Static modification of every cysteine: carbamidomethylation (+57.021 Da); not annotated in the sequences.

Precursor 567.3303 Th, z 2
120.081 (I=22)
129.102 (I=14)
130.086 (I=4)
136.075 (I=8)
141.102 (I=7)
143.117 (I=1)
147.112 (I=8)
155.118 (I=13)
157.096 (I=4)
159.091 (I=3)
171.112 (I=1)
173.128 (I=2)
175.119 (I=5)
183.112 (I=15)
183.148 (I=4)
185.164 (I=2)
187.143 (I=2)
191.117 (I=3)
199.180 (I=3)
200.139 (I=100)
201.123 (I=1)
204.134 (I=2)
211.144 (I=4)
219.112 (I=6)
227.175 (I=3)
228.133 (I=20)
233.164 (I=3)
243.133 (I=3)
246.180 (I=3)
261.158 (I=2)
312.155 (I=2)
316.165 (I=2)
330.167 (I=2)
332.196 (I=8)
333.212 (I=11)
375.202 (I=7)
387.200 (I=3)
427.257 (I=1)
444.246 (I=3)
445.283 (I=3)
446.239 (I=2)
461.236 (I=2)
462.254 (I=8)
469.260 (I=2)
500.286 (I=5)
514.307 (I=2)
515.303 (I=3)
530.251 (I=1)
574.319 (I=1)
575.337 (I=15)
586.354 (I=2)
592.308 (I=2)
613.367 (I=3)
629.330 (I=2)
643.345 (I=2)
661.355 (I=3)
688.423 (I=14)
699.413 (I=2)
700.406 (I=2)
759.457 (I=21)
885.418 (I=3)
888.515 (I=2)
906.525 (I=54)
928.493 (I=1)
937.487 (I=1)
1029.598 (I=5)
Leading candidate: NIFAILQ(deam)SVK
Probability: 99%
Modified residues: deamidation on Q7
Monoisotopic mass: 1132.6492 Da
Explained intensity: 73%
Cleavages seen: 8 of 9
Protein match: Parafibromin (CDC73, Q6P1J9)
Residues: 248-257
Observed mass: 1132.646 Da
Residues whose order the peaks leave open: N1-I2
What each peak is:
| m/z | ion |
|---|---|
| 200.139 | a2 |
| 906.525 | y8 |
| 120.081 | F immonium |
| 759.457 | y7 |
| 228.133 | b2 |
| 575.337 | y5 |
| 129.102 | y1-H2O |
| 688.423 | y6 |
| 333.212 | y3 |
| 147.112 | y1 |
| 332.196 | int IFA |
| 462.254 | y4 |
| 375.202 | b3 |
| 219.112 | int FA |
| 130.086 | y1-NH3 |
| 233.164 | int IF-CO |
| 199.180 | int IL-CO |
| 227.175 | int IL |
| 444.246 | y4-H2O |
| 243.133 | int LQ(deam) |
| 191.117 | int FA-CO |
| 246.180 | y2 |
| 330.167 | int LQ(deam)S |
| 312.155 | int LQ(deam)S-H2O |
| 888.515 | y8-H2O |
| 446.239 | b4 |
| 261.158 | int IF |

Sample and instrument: Sample: Homo sapiens. The sample: run type: fraction series; strain: HEK293; material: cells; dose: 1 mg peptide; fraction: 06. Digestion was done with trypsin. Peptide fragmentation: HCD.